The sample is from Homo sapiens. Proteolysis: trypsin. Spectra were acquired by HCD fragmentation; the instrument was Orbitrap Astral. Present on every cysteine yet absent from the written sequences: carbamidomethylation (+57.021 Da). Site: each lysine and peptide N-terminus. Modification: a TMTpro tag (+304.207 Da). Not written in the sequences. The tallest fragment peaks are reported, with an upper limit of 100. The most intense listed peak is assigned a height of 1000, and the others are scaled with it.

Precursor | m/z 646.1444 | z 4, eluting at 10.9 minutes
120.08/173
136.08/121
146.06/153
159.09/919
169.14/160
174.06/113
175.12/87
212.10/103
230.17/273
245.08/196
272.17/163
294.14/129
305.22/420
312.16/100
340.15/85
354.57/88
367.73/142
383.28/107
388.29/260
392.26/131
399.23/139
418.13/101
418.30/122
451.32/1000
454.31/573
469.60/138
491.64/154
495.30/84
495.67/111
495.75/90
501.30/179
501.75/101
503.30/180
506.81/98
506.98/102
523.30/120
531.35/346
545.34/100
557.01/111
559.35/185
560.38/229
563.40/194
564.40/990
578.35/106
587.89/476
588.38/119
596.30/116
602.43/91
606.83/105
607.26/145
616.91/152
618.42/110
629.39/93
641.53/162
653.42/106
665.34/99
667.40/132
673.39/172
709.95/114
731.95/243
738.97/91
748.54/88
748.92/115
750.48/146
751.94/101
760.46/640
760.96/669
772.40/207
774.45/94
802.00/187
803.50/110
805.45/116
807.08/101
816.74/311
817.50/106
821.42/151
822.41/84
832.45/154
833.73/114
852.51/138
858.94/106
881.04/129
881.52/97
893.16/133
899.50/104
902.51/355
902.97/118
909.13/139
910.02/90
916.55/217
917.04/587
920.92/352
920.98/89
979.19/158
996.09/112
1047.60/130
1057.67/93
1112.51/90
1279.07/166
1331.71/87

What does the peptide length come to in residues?
18 residues.

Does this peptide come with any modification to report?
No modifications to list.

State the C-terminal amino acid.
Lysine (K).

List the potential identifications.
LGKPGLGGSSGLAGAWLK
Match confidence: confident, 99%
Other possibilities: nothing close

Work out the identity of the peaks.
| m/z | ion |
|---|---|
| 159.09 | immonium W |
| 305.22 | intact tag |
| 418.30 | b1 |
| 451.32 | y1 |
| 454.31 | b3++ |
| 531.35 | b5++ |
| 564.40 | y2 |
| 587.89 | b6++ |
| 731.95 | b10++ |
| 750.48 | y3 |
| 751.94 | b11-NH3++ |
| 760.46 | b11++ |
| 760.96 | y13++ |
| 852.51 | b13++ |
| 881.04 | b14++ |
| 916.55 | b15++ |